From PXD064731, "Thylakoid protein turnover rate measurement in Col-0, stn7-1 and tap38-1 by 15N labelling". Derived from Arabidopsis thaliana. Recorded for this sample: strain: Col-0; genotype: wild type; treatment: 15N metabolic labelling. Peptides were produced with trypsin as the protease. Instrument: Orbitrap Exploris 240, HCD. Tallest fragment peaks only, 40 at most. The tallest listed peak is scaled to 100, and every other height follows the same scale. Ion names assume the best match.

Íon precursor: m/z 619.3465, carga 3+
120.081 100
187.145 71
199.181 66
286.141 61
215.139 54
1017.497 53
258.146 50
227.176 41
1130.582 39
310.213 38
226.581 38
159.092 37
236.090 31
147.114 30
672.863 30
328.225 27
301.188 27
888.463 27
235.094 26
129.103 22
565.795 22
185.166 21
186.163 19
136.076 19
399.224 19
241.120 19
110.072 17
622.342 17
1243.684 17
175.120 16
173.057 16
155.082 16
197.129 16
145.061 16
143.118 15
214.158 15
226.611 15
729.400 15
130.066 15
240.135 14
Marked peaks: [(147.11, "y1 +K"), (888.46, "y7"), (1017.50, "y8 +E"), (1130.58, "y9 +L"), (565.80, "y9 2+"), (1243.68, "y10 +L"), (622.34, "y10 2+"), (672.86, "y11 2+ +T"), (729.40, "y12 2+ +I"), (173.06, "b2 +N(deam)G"), (286.14, "b3 +L"), (399.22, "b4 +L"), (129.10, "y1-H2O"), (130.07, "y2-NH3 2+"), (145.06, "a2"), (258.15, "a3"), (187.15, "IT-CO internal"), (197.13, "IT-H2O internal"), (199.18, "LL-CO internal"), (215.14, "IT internal"), (227.18, "LL internal"), (310.21, "LIT-H2O internal"), (328.23, "LIT internal"), (110.07, "immonium H"), (120.08, "immonium F")]
Hits:
#1 N(deam)GLLITLLETNHLFEK (95%)
Molecular formula: C85H138N20O26
Matched intensity: 73%
Backbone bonds with an ion: 9 of 15
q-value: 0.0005
Observed mass: 1855.018 Da
Residues the ladder does not order: N1-G2, T10-E15